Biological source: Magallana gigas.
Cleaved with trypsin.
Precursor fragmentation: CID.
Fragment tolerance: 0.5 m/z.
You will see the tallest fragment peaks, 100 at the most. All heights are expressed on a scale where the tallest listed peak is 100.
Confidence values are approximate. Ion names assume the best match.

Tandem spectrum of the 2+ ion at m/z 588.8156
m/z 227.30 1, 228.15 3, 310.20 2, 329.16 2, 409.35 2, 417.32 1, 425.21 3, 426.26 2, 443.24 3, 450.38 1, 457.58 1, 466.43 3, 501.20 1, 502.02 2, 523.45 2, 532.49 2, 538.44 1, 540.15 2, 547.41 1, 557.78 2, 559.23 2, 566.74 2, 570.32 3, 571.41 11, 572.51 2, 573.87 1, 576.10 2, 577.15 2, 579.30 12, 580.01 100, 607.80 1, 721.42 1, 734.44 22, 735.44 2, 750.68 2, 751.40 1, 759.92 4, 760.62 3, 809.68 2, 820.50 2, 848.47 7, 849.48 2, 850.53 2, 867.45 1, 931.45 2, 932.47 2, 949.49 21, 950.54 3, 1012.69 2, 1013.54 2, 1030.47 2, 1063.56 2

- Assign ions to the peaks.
  409.35: y3, 734.44: y6, 848.47: y7, 949.49: y8, 228.15: b2, 443.24: b4, 1030.47: b9, 466.43: y8-H2O++, 425.21: b4-H2O, 580.01: p-H2O++, 735.44: y6 isotope, 950.54: y8 isotope

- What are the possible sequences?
  INTNPVEVYK (prob. 99%)

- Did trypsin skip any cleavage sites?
  No.

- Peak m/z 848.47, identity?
  For m/z 848.47, the assignment is y7: the last 7 residues (NPVEVYK), charge 1+.

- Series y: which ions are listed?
  y3, y6, y7 and y8.